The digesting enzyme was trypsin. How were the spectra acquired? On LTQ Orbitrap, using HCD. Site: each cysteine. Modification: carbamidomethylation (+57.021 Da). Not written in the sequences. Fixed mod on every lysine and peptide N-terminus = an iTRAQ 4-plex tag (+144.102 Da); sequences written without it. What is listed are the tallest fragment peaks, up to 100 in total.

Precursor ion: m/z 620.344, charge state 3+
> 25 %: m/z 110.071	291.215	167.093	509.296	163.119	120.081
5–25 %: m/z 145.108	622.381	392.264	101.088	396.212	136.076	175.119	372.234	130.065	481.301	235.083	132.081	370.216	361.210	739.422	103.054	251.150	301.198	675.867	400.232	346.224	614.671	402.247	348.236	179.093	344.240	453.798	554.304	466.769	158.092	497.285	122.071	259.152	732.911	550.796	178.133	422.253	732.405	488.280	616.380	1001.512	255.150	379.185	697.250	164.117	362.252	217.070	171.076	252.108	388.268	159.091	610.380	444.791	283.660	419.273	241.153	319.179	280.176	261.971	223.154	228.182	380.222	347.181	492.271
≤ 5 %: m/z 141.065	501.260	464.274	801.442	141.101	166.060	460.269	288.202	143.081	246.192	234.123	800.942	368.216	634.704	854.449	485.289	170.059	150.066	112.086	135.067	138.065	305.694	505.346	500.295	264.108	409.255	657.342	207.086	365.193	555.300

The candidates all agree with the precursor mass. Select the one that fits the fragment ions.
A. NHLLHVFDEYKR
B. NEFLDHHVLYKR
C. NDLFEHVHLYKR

Candidate A, NHLLHVFDEYKR. Matched b and y ions by option: 18 for A, 5 for B and 5 for C.

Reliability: 99%
Peak identities:
| m/z | ion |
|---|---|
| 110.071 | imm(H) |
| 112.086 | imm(R-NH3) |
| 120.081 | imm(F) |
| 136.076 | imm(Y) |
| 145.108 | intact tag |
| 158.092 | y1-NH3 |
| 175.119 | y1 |
| 255.150 | b3^2 |
| 259.152 | b1 |
| 305.694 | y3^2 |
| 361.210 | y4-H2O^2 |
| 368.216 | a2 |
| 370.216 | y4^2 |
| 379.185 | b2-NH3 |
| 380.222 | b5^2 |
| 396.212 | b2 |
| 481.301 | a3 |
| 492.271 | b3-NH3 |
| 497.285 | internal LHVF |
| 501.260 | y6^2 |
| 509.296 | b3 |
| 550.796 | y7^2 |
| 610.380 | y3 |
| 614.671 | precursor-NH3^3 |
| 622.381 | b4 |
| 675.867 | y9^2 |
| 732.405 | y10^2 |
| 732.911 | y10^2+i |
| 739.422 | y4 |
| 800.942 | y11^2 |
| 801.442 | y11^2+i |
| 854.449 | y5 |
| 1001.512 | y6 |